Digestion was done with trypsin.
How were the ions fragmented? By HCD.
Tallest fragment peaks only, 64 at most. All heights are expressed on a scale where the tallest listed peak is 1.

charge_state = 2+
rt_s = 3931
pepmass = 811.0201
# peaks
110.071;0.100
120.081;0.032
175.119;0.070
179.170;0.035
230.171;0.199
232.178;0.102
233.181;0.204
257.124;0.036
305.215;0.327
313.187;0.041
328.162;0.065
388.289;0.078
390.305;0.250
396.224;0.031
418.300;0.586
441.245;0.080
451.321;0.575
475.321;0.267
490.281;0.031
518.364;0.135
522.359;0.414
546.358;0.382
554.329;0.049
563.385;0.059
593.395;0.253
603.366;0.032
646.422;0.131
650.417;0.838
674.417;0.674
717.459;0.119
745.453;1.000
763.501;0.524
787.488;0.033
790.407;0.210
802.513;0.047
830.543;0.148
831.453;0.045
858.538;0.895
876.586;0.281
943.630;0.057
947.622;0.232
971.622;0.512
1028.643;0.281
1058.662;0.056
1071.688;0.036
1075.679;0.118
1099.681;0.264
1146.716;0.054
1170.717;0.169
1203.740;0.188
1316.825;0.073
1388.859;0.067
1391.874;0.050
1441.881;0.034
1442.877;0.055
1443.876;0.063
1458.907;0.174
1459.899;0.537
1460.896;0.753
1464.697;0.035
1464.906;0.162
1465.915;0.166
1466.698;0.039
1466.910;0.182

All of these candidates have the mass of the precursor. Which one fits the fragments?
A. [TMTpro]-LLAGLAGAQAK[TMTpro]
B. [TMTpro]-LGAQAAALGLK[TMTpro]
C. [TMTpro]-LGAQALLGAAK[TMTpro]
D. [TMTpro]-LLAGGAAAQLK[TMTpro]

Candidate C: [TMTpro]-LGAQALLGAAK[TMTpro]. Matches among the b and y ions: 8 for A, 12 for B, 20 for C and 7 for D.

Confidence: 0.99
Interpreted peaks:
  451.321 y1
  522.359 y2
  593.395 y3
  650.417 y4
  763.501 y5
  876.586 y6
  947.622 y7
  1075.679 y8
  1146.716 y9
  1203.740 y10
  418.300 b1
  475.321 b2
  546.358 b3
  674.417 b4
  745.453 b5
  858.538 b6
  971.622 b7
  1028.643 b8
  1099.681 b9
  1170.717 b10
  1058.662 y8-NH3
  390.305 a1
  518.364 a3
  646.422 a4
  717.459 a5
  830.543 a6
  943.630 a7
  1071.688 a9
  802.513 precursor-NH3 2+
  257.124 internal-GAQ
  313.187 internal-QAL
  328.162 internal-GAQA
  305.215 cleaved tag